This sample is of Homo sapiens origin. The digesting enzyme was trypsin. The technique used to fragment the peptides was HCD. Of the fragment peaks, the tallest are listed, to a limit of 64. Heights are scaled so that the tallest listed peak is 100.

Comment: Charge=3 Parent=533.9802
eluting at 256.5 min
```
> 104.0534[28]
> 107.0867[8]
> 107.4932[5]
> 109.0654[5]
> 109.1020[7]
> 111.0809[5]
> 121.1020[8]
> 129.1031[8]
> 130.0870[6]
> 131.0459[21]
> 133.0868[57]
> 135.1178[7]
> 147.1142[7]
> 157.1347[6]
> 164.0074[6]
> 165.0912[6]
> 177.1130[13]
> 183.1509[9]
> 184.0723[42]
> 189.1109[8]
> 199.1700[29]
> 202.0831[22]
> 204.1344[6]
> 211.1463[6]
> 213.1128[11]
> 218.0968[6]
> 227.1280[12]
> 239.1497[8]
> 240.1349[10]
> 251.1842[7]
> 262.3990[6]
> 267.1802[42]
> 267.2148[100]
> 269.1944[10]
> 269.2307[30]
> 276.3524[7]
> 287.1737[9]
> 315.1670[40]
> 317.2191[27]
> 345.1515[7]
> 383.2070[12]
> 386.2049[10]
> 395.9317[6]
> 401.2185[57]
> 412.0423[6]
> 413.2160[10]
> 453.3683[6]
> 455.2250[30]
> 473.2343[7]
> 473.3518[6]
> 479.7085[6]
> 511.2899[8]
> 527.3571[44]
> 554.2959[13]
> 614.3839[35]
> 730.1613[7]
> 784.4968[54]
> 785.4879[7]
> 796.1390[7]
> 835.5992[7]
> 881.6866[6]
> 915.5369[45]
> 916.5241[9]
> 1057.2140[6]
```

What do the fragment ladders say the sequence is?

At charge 3+, a precursor m/z of 533.9802 gives a neutral mass of 1598.919 Da.

y series, read from the C-terminus, beginning at water plus a proton (19.018):
y1 147.1142: +128.0964 = K
y2 204.1344: +57.0202 = G
y3 317.2191: +113.0847 = L/I
y5 527.3571: +210.1380 = a gap (could be L/I + P, in either order)
y6 614.3839: +87.0268 = S
y8 784.4968: +170.1129 = a gap (could be A + V, or G + L/I, in either order)
y9 915.5369: +131.0401 = M
Taking the last y ion from MH+ leaves 684.39 = residues left unassigned

We read the b series from the N-terminus, starting from a proton (1.007):
b1 131.0459: +130.0386 = S with the terminal +43.01
b2 202.0831: +71.0372 = A
b3 315.1670: +113.0839 = L/I
b4 386.2049: +71.0379 = A
b5 473.2343: +87.0294 = S

The complement of y 915.5369 lies 212.16 from b 473.2343: a gap (could be L/I + V, in either order)

Sequence with mass gaps: [Carbamyl]-SALAS(212.16 Da)M(170.1129 Da)S(210.1380 Da)LGK. Read L as L or I.

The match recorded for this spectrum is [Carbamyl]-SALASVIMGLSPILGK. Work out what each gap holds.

212.16 Da is VI, whose residues add up to 212.152.
170.1129 Da is GL, whose residues add up to 170.106.
210.1380 Da is PI, whose residues add up to 210.137.
Total: 1598.907 Da calculated, 1598.919 Da from the precursor.

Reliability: near certain, 99%
Peak annotations: 784.4968 y8, 915.5369 y9, 527.3571 y5, 184.0723 b2-H2O, 315.1670 b3, 614.3839 y6, 455.2250 b5-H2O, 104.0534 imm M, 317.2191 y3, 202.0831 b2, 131.0459 b1, 554.2959 b6-H2O, 386.2049 b4, 287.1737 a3, 183.1509 internal-PI-CO, 129.1031 y1-H2O, 147.1142 y1, 473.2343 b5, 204.1344 y2, 211.1463 internal-PI, 130.0870 y1-NH3